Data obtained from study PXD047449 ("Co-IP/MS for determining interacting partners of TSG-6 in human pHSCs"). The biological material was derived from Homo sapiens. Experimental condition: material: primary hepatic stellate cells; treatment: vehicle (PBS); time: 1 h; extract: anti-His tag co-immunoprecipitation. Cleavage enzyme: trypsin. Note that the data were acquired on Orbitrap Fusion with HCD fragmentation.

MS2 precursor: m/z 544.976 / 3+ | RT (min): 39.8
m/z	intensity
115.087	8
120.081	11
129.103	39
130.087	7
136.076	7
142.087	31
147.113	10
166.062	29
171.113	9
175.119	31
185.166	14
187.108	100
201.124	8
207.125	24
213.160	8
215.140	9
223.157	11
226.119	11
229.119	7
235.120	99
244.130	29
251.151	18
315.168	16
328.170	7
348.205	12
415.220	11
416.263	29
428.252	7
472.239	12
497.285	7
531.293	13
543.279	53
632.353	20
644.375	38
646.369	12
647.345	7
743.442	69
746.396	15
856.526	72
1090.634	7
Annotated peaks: y_1 +R at 175.119, y_3 +QL at 416.263, y_4 +D at 531.293, y_5 +L at 644.375, y_6 +V at 743.442, y_7 +L at 856.526, y_9 +PH at 1090.634, b_3 +AGK(cm) at 315.168, b_4 +L at 428.252, b_5 +D at 543.279, int(PHL) at 348.205, int(K(cm)LD) at 415.220, int(GK(cm)LD) at 472.239
Best hit: AGK(cm)LDPHLVLDQLR (likely, 70%)
Precursor neutral mass: 1631.906 Da